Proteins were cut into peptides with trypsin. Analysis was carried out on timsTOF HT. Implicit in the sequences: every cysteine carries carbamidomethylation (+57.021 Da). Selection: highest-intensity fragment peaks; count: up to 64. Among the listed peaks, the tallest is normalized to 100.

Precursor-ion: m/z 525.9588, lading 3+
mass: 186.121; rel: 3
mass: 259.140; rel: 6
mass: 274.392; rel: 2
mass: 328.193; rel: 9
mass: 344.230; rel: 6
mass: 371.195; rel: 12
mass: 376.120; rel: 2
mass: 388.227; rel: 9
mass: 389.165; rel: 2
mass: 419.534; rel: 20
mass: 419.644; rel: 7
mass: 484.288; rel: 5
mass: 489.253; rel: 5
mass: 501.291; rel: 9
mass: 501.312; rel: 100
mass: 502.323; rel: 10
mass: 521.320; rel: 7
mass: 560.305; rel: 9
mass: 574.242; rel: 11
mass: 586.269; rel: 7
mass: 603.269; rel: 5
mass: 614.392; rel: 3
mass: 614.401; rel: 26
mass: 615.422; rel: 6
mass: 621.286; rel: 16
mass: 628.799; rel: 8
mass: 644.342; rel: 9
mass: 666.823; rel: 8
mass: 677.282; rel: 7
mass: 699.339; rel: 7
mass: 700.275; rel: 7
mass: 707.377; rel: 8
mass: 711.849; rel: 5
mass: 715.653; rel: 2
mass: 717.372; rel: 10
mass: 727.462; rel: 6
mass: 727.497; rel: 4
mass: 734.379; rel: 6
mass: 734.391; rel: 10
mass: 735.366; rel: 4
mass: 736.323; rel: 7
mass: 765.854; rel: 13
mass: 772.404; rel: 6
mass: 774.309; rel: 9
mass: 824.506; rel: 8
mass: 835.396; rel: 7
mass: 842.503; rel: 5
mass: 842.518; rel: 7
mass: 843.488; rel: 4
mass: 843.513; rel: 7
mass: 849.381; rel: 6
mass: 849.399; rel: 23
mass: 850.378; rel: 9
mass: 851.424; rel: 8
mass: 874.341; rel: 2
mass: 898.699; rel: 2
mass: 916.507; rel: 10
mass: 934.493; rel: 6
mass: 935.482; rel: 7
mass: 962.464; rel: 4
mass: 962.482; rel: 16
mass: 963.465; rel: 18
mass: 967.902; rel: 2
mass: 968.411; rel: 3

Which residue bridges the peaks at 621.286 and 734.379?
Gap: 113.093 | Match: leucine or isoleucine (L/I) | Residue mass: 113.084

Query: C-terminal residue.
Arginine, written R.

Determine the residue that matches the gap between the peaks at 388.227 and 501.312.
Observed difference: 113.085. Matching residue: leucine or isoleucine (L/I). Residue mass: 113.084.

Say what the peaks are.
388.23,y3
501.31,y4
614.40,y5
727.50,y6
842.50,y7
621.29,b5
734.38,b6
849.40,b7
962.48,b8
484.29,y4-NH3
824.51,y7-H2O
259.14,b2-NH3
603.27,b5-H2O
934.49,a8

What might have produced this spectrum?
KFDETIDLIINVR (99%)